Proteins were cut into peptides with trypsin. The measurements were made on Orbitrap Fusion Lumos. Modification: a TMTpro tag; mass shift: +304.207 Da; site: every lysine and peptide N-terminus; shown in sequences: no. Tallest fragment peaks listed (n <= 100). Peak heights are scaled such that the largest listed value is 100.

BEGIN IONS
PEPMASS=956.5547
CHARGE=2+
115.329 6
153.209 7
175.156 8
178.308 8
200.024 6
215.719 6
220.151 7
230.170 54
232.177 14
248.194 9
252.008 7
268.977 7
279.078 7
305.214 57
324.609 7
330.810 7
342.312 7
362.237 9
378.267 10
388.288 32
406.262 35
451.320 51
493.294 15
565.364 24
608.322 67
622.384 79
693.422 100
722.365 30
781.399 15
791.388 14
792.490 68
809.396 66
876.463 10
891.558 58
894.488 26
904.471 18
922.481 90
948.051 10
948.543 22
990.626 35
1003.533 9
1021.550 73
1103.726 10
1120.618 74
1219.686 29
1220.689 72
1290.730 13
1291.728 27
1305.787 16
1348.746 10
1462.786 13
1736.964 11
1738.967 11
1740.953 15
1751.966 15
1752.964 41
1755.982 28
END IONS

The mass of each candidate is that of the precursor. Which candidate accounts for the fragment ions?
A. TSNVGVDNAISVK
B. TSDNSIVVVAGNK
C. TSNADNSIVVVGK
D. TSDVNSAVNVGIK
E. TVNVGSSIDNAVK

The answer is B, TSDNSIVVVAGNK. The matched b and y ions number 4 for A, 17 for B, 4 for C, 4 for D and 2 for E.

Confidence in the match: high, 99%
Peak identities: {"305.214": "tag ion", "378.267": "a1", "406.262": "b1", "451.320": "y1", "493.294": "b2", "565.364": "y2", "608.322": "b3", "622.384": "y3", "693.422": "y4", "722.365": "b4", "781.399": "a5", "791.388": "b5-H2O", "792.490": "y5", "809.396": "b5", "891.558": "y6", "894.488": "a6", "904.471": "b6-H2O", "922.481": "b6", "990.626": "y7", "1003.533": "b7-H2O", "1021.550": "b7", "1120.618": "b8", "1219.686": "b9", "1290.730": "b10"}